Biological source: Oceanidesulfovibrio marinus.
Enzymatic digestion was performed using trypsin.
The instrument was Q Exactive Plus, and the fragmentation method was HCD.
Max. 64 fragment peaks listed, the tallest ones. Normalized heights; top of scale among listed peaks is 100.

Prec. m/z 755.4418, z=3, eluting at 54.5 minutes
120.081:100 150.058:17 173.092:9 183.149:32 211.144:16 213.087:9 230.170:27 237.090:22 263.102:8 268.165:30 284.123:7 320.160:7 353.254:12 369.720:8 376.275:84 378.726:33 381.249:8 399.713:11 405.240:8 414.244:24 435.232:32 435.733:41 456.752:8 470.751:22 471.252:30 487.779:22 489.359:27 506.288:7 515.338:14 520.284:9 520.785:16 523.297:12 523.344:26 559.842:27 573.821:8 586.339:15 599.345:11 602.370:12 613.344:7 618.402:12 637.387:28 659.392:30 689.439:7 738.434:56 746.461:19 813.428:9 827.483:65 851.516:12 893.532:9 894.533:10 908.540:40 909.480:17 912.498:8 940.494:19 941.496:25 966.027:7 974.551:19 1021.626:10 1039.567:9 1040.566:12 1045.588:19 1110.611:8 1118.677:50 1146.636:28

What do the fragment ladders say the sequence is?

The neutral mass calculated from the precursor m/z 755.4418 and charge 3+ is 2263.304 Da.

y series, C-terminal end first, starting from the mass of water plus a proton (19.018):
y1 376.275: +357.257 = K(+229.16)
y2 523.344: +147.069 = F
y3 637.387: +114.043 = N
y4 738.434: +101.047 = T
y5 851.516: +113.082 = L/I
y6 908.540: +57.024 = G
y7 1021.626: +113.086 = L/I
y8 1118.677: +97.051 = P
Between the last y ion and the whole peptide (MH+): 1145.63 = an unresolved gap

b ladder (N-terminus first), start = proton (1.007):
b ion 515.338: +514.331 = an unresolved gap
b ion 602.370: +87.032 = S
b ion 659.392: +57.022 = G
b ion 827.483: +168.091 = a gap consistent with A + P
b ion 974.551: +147.068 = F
b ion 1045.588: +71.037 = A
b ion 1146.636: +101.048 = T

These steps get as far as [gap 514.331]SG[gap 168.091]FATPLGLTNFK(+229.16), leaving the gaps open. I and L are not distinguished.

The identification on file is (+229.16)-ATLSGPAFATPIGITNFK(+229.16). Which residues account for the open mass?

Gap 514.331 -> (+229.16)-ATL (514.332)
Gap 168.091 -> PA (168.090)
Whole peptide: calculated 2263.298 Da, measured 2263.304.

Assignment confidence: 0.99
What each peak is: 120.08 -> Imm-F; 173.09 -> internal AT; 183.15 -> internal PI-CO; 211.14 -> internal PI; 230.17 -> whole tag; 268.17 -> internal PIG; 320.16 -> internal FAT; 369.72 -> y4^2; 376.28 -> y1; 381.25 -> internal PIGI; 515.34 -> b3; 523.34 -> y2; 559.84 -> y8^2; 602.37 -> b4; 637.39 -> y3; 659.39 -> b5; 738.43 -> y4; 827.48 -> b7; 851.52 -> y5; 908.54 -> y6; 974.55 -> b8; 1021.63 -> y7; 1045.59 -> b9; 1118.68 -> y8; 1146.64 -> b10
Probable second peptide in the scan: (+229.16)-ELNPDAAVISEFGAELK(+229.16), 3+, precursor 754.42. Ions: 489.36 -> y2; 586.34 -> b3; 618.40 -> y3; 689.44 -> y4; 746.46 -> y5; 893.53 -> y6; 940.49 -> b7; 1039.57 -> b8